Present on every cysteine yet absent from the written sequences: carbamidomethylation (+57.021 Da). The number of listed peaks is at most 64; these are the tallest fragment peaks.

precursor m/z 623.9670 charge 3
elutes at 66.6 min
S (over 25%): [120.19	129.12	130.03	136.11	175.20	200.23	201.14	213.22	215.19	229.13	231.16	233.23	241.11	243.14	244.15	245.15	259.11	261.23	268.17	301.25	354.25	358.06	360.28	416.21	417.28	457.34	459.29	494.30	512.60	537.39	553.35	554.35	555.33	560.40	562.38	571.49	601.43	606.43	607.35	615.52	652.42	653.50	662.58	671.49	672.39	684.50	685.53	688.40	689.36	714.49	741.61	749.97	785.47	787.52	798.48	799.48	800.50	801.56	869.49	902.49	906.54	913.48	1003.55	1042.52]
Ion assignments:
- immonium F, 120.19
- y1-H2O, 129.12
- a2, 231.16
- b2-H2O, 241.11
- b2, 259.11
- y3, 301.25
- b3-H2O, 354.25
- y4, 416.21
- y8^2 or y12^3, 457.34
- y5, 553.35
- y10-H2O^2, 562.38
- y10^2, 571.49
- y6, 652.42
- y12^2, 685.53
- y13^2, 749.97
- b13^2, 785.47
- y7, 799.48
- y7 M+1, 800.50
- y8, 913.48
- y9, 1042.52
Sequences that fit:
#1 EELEDIVENFVHN(+0.98)GPK [0.98]
Mods: deamidation on N13
Elemental formula: C82H124N20O30
Calculated mass: 1868.8792 Da
Backbone bonds with an ion: 11 of 15
Measured neutral mass: 1868.879 Da

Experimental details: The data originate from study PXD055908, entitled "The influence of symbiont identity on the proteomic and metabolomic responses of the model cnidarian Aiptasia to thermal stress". Taxon: Exaiptasia diaphana. Sample conditions: material: host tissue fraction (symbionts removed). The peptides come from proteins digested with trypsin. The mass spectrometer used was Orbitrap Fusion Lumos, with HCD as the fragmentation method. The fragment scans are low resolution (about ±0.5 m/z).